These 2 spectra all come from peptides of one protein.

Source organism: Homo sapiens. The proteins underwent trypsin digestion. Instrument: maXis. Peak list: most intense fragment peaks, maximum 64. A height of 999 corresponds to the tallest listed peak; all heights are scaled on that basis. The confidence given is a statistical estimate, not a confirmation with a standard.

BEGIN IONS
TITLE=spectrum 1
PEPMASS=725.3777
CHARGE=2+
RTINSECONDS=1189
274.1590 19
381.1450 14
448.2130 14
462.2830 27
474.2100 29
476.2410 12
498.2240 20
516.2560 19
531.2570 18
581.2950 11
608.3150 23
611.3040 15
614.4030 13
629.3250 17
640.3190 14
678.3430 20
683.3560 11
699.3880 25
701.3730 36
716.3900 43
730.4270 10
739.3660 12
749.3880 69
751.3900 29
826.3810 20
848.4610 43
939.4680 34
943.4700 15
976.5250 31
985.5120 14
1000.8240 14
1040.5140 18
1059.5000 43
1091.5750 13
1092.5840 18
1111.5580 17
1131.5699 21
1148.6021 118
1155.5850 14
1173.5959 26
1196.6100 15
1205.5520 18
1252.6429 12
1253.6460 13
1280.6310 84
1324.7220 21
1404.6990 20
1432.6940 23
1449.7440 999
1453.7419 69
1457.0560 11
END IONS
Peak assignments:
| m/z | ion |
|---|---|
| 274.1590 | a2 |
| 462.2830 | y4 |
| 474.2100 | b4 |
| 640.3190 | y12++ |
| 678.3430 | y6 |
| 683.3560 | b6-H2O |
| 701.3730 | b6 |
| 749.3880 | y7 |
| 848.4610 | y8 |
| 1059.5000 | b10 |
| 1091.5750 | y10 |
| 1092.5840 | y10 M+1 |
| 1131.5699 | y11-NH3 |
| 1148.6021 | y11 |
| 1155.5850 | b11-NH3 |
| 1449.7440 | p |
Sequence: [+57.0215]-IMGDKVASEALMK
Confidence: fairly high

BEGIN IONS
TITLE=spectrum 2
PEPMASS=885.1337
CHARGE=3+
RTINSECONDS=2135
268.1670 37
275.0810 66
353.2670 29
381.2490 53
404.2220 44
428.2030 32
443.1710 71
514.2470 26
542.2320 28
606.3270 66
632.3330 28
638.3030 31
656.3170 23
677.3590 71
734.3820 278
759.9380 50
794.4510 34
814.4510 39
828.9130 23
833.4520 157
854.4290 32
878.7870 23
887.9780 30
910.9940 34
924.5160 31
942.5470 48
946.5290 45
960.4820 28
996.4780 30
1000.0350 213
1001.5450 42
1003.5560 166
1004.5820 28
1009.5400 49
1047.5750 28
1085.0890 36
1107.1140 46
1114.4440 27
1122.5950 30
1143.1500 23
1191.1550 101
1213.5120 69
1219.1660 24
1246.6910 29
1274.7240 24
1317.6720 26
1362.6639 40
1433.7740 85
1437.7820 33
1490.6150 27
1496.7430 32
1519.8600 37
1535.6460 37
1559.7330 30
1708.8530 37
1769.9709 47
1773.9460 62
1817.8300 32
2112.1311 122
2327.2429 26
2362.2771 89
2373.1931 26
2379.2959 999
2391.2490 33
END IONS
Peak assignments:
| m/z | ion |
|---|---|
| 268.1670 | int(PAV) |
| 275.0810 | b2 |
| 381.2490 | int(PAVL) |
| 404.2220 | y3 |
| 443.1710 | b4 |
| 514.2470 | a5 |
| 542.2320 | b5 |
| 606.3270 | y5 |
| 677.3590 | y6 |
| 734.3820 | y7 |
| 833.4520 | y8 |
| 854.4290 | b16++ |
| 946.5290 | y9 |
| 1000.0350 | y19++ |
| 1003.5560 | y10 |
| 1047.5750 | y20-H2O++ |
| 1274.7240 | y13 |
| 1437.7820 | y14 |
| 2112.1311 | y20 |
| 2362.2771 | y23-NH3 |
| 2379.2959 | y23 |
Sequence: [+57.0215]-GC[+57.0215]PAVLPIDHVYGTLGIVGATTTQR
Confidence: fairly high

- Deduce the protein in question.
  Periostin (POSTN, Q15063).

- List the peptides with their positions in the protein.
  GCPAVLPIDHVYGTLGIVGATTTQR (91-115), IMGDKVASEALMK (290-302).

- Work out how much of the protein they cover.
  Coverage: 38 of 836 residues, 5%.